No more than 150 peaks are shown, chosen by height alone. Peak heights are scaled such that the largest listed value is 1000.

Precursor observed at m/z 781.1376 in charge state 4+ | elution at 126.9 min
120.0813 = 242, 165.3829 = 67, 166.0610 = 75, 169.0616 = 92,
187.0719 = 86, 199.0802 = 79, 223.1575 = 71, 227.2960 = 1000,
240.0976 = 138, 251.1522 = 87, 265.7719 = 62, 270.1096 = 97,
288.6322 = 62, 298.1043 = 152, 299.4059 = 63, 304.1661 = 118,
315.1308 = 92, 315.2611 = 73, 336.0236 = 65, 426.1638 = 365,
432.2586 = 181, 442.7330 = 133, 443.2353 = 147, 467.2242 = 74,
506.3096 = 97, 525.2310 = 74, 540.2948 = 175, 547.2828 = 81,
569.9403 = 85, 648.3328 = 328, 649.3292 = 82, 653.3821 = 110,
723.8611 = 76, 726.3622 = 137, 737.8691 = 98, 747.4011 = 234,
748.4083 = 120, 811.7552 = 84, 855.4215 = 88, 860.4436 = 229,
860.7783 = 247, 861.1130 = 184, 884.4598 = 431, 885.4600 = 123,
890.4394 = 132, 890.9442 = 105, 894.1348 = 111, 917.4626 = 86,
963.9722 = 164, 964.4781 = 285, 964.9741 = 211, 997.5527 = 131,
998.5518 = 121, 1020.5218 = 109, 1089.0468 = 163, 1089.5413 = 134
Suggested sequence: EGEQVFGVVHIFASFNDTFIHVTDLSGR
Estimated confidence: 0.90
Chemical formula: C142H209N37O43 | Intensity explained: 66% | Bonds covered: 13 of 27 | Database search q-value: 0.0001
Peak labels:
m/z 884.46: y8
m/z 426.16: b4-H2O
m/z 648.33: y6
m/z 964.48: y17++ iso1
m/z 860.78: y23+++ iso1
m/z 120.08: immonium F
m/z 747.40: y7
m/z 860.44: y23+++
m/z 964.97: y17++ iso2
m/z 861.11: y23+++ iso2
m/z 432.26: y4
m/z 963.97: y17++
m/z 1089.05: y19++
m/z 298.10: b3-H2O
m/z 443.24: y8++ iso1
m/z 726.36: y19+++
m/z 1089.54: y19++ iso1
m/z 442.73: y8++
m/z 890.44: y16++
m/z 997.55: y9
m/z 885.46: y8 iso1
m/z 998.55: y9 iso1
m/z 748.41: y7 iso1
m/z 304.17: VFG internal
m/z 1020.52: y18++
m/z 890.94: y16++ iso1
m/z 737.87: y13++
m/z 169.06: b2-H2O
m/z 315.13: GEQ internal
m/z 251.15: HI internal
m/z 187.07: b2
m/z 547.28: y5
m/z 525.23: b5-H2O
m/z 223.16: HI-CO internal

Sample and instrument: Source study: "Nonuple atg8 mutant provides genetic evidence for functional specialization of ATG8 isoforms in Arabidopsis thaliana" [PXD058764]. The analysed material came from Arabidopsis thaliana. Seedlings in ½ MS or nitrogen-free ½ MS overnight, 50 µM biotin 1 h; streptavidin pull-down, on-bead trypsin digestion; nanoLC C18 120 min gradient, Orbitrap Exploris 480 DDA with FAIMS (CV −45/−60/−75 V). Enzyme used for proteolysis: trypsin. Run on Orbitrap Exploris 480, fragmented with HCD.